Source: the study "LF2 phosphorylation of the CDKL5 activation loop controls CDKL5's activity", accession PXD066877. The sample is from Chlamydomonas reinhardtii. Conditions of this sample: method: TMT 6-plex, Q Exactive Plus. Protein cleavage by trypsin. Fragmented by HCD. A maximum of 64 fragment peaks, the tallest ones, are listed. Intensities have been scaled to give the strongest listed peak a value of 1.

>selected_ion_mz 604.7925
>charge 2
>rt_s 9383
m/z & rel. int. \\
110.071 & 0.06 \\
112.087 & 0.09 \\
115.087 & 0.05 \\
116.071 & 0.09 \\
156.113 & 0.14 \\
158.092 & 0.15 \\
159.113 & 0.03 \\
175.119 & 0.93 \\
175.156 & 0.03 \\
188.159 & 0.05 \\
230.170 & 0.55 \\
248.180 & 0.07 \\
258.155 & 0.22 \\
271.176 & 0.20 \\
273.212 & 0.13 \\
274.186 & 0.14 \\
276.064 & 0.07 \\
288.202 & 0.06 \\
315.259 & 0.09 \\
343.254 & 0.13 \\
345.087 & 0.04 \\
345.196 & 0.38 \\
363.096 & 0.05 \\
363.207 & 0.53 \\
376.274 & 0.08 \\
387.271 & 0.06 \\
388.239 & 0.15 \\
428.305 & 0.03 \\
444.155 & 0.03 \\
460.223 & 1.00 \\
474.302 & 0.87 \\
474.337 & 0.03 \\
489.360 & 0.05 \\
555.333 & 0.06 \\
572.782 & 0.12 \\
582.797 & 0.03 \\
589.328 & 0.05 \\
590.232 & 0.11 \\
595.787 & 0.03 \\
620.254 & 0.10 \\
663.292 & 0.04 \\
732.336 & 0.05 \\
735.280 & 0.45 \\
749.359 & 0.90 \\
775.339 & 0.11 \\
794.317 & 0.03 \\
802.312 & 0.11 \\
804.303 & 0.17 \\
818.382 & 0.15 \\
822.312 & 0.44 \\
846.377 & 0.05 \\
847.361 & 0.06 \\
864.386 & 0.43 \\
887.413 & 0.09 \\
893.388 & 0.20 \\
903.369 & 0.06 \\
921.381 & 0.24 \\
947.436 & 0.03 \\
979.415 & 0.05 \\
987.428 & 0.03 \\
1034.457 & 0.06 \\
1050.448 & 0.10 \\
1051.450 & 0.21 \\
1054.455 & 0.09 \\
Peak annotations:
112.087: imm R-NH3
158.092: y1-NH3
175.119: y1
230.170: cleaved tag
271.176: y2-NH3
276.064: int(N(deam)C(cam))
288.202: y2
345.087: int(C(cam)DS-H2O)
345.196: b1
363.096: int(C(cam)DS)
387.271: y3
460.223: b2
474.302: y4
589.328: y5
595.787: p-H2O(2+)
620.254: b3
732.336: y6-NH3
735.280: b4
749.359: y6
794.317: a5
804.303: b5-H2O
822.312: b5
846.377: y7-H2O
847.361: y7-NH3
864.386: y7
893.388: a6
903.369: b6-H2O
921.381: b6
1034.457: b7
Leading candidate: (tmt)-DN(deam)C(cam)DSVIR (99%)
Molecular formula: C45[13C]4H82N13[15N]O19S; Monoisotopic mass: 1207.5706 Da; Matched intensity: 69%; Cleavages seen: 7 of 7; Measured neutral mass: 1207.570 Da; Order not shown by the fragments: none